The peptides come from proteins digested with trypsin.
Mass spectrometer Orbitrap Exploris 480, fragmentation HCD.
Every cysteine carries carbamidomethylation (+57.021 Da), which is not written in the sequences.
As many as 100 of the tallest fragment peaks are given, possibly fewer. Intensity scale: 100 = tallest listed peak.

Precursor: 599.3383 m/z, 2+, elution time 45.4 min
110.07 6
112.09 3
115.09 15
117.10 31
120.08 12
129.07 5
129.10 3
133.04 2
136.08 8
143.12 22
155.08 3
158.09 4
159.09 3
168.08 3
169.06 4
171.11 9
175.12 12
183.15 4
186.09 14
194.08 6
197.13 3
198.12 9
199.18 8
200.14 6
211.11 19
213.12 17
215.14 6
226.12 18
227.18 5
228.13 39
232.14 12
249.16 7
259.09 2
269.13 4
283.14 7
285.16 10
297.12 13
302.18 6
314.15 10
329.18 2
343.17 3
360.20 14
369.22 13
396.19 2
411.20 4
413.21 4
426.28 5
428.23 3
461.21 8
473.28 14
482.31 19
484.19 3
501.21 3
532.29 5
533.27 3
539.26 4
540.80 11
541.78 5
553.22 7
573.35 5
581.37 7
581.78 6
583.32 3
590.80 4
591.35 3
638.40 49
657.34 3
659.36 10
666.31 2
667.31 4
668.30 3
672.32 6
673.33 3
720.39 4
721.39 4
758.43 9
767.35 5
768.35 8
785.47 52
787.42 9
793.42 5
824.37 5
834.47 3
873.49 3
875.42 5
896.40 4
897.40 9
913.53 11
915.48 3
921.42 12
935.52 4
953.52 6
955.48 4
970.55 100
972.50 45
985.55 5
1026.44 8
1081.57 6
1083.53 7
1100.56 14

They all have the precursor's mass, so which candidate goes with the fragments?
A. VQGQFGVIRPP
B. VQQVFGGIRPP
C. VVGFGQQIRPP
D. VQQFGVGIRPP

Choose A, VQGQFGVIRPP. Series b and y, matched ions: 12 for A, 7 for B, 4 for C and 8 for D.

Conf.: firm, 99%
Explained peaks:
213.12 y2
369.22 y3
482.31 y4
581.37 y5
638.40 y6
785.47 y7
913.53 y8
970.55 y9
228.13 b2
285.16 b3
413.21 b4
985.55 b9
953.52 y9-NH3
1081.57 y10-NH3
211.11 b2-NH3
396.19 b4-NH3
200.14 a2
314.15 int. QGQ
426.28 int. GVIR
461.21 int. QGQF
112.09 imm(R-NH3)
120.08 imm(F)